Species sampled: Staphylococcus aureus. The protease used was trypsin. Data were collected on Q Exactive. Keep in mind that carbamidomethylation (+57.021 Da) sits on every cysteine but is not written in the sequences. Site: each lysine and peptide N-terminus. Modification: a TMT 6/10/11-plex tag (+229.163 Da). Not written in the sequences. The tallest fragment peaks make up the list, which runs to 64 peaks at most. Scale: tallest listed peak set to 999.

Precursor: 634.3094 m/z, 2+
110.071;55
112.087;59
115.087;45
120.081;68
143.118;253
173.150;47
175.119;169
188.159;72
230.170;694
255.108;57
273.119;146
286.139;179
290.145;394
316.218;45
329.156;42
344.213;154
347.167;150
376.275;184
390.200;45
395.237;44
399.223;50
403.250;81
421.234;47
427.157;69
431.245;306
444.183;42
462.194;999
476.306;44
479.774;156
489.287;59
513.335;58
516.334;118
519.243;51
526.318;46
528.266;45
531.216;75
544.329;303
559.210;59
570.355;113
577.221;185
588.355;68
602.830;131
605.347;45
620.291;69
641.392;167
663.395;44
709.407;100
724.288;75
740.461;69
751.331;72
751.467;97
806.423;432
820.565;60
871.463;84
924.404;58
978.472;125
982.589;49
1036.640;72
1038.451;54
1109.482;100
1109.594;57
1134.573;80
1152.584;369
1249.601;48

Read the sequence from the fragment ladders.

The uncharged mass of the precursor at m/z 634.3094 (2+) is 1266.604 Da.

y ladder as read from the C-terminus, with water plus a proton (19.018) as the base:
y2 290.145: +271.127 = tentatively D + R, order unknown
y4 462.194: +172.049 = tentatively D + G, order unknown
y5 577.221: +115.027 = a gap consistent with D
y6 724.288: +147.067 = F
y8 924.404: +200.116 = tentatively L/I + S, or T + V, order unknown
Difference between MH+ and the last y ion: 343.21 = N with the terminal +229.16

b series, N-terminal residue first, counted from a proton (1.007):
b1 344.213: +343.206 = N with the terminal +229.16
b2 431.245: +87.032 = S
b3 544.329: +113.084 = L/I
b5 806.423: +262.094 = tentatively D + F, or M + M, order unknown
b7 978.472: +172.049 = tentatively D + G, order unknown
b8 1134.573: +156.101 = R
From: last b ion; to: whole peptide (MH+ - H2O); difference: 115.03 = D

These steps get as far as NSLF[115.027][172.049]RD, leaving the gaps open. I and L are not distinguished.

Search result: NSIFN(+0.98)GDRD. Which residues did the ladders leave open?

Gap 115.027 -> N(+0.98) (115.027)
Gap 172.049 -> GD (172.048)
The whole peptide comes to 1266.604 Da, against 1266.604 measured.

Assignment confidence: very high
Fragment annotation: 112.087 is imm(R-17), 120.081 is imm(F), 230.170 is intact tag, 273.119 is y2-17, 290.145 is y2, 316.218 is a1, 329.156 is internal-GDR, 344.213 is b1, 403.250 is a2, 431.245 is b2, 444.183 is y4-18, 462.194 is y4, 516.334 is a3, 526.318 is b3-18, 544.329 is b3, 559.210 is y5-18, 577.221 is y5, 724.288 is y6, 806.423 is b5, 924.404 is y8, 978.472 is b7, 1134.573 is b8